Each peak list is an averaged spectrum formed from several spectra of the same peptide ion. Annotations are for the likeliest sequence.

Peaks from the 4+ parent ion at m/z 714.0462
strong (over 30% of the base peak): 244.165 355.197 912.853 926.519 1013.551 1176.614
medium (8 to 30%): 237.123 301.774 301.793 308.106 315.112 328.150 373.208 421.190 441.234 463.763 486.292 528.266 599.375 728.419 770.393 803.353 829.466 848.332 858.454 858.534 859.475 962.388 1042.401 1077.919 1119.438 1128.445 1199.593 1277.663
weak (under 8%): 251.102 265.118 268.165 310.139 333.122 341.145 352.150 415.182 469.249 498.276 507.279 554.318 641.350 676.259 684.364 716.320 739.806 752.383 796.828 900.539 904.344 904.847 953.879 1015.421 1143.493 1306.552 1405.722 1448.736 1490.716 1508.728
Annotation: y2 +PK 244.165; y3 +E 373.208; y4 +I 486.292; y5 +L 599.375; y6 +E 728.419; y7 +T 829.466; y8 +P 926.519; y8++ 463.763; y9 +S 1013.551; y9++ 507.279; y10 +Y 1176.614; y11 +T 1277.663; y13 +GA 1405.722; y14 +C 1508.728; y3-H2O 355.197; y9-H2O++ 498.276; y14-H2O 1490.716; int(TY-CO) 237.123; int(YS) 251.102; int(TY) 265.118; int(PTE-H2O) 310.139; int(PTE) 328.150; int(CGAT) 333.122; int(PDQ) 341.145; int(TYS) 352.150; int(SPTE) 415.182; int(PTEL) 441.234; int(PTELI) 554.318; int(PDQYGD) 676.259
ID: S(+79.97)PDQYGDNC(+57.02)EVCGATYSPTELIEPK (fair) / SPDQY(+79.97)GDNC(+57.02)EVCGATYSPTELIEPK (speculative)
Same sequence; the site is what is uncertain.
Organism: Escherichia coli

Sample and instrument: In terms of species, the sample is from Escherichia coli. Precursors were fragmented using HCD.